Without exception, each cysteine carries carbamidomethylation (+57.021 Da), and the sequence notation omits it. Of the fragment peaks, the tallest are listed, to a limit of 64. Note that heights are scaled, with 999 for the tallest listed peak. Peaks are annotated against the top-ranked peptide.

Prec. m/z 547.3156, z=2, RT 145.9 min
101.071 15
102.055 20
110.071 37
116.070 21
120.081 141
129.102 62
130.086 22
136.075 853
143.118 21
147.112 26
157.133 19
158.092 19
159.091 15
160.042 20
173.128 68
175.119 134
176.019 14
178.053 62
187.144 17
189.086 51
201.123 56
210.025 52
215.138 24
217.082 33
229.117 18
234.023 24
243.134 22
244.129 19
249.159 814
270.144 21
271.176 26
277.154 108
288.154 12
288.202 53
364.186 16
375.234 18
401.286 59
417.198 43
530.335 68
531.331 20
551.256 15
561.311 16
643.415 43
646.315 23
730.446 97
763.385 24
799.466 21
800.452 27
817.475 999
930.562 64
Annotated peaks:
ion	m/z
y1 +R	175.12
y2 +L	288.20
y3 +I	401.29
y4 +E	530.34
y5 +L	643.42
y6 +S	730.45
y7 +S	817.48
y8 +I	930.56
b2 +YI	277.15
b3 +S	364.19
y1-NH3	158.09
y2-NH3	271.18
y7-H2O	799.47
y7-NH3	800.45
a2	249.16
IS-CO internal	173.13
IS internal	201.12
LE-CO internal	215.14
LE internal	243.13
ISS-H2O internal	270.14
ISS internal	288.15
SSLE internal	417.20
E immonium	102.06
Y immonium	136.08
Call: YISSLEILR 99%
Modifications: none
Molecular formula: C50H84N12O15
Calculated mass: 1092.6179 Da
Mass error: -1.2 ppm
Matched intensity: 82%
Cleavages seen: 8 of 8
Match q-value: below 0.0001
Protein's organism: Homo sapiens
Order not fixed by the main ion series: none

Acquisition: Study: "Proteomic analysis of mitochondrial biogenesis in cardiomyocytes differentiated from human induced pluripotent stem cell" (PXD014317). Species listed for the study: Homo sapiens and Mus musculus. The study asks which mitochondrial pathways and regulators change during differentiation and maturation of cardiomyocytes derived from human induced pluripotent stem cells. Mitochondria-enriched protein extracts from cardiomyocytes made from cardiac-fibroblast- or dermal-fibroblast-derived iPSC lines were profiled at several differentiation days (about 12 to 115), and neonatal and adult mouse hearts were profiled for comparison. Experimental condition: material: iPSC-derived cardiomyocytes; time: day 105 of differentiation; extract: mitochondria-enriched protein extract. The digest was prepared with trypsin. Instrument = Q Exactive.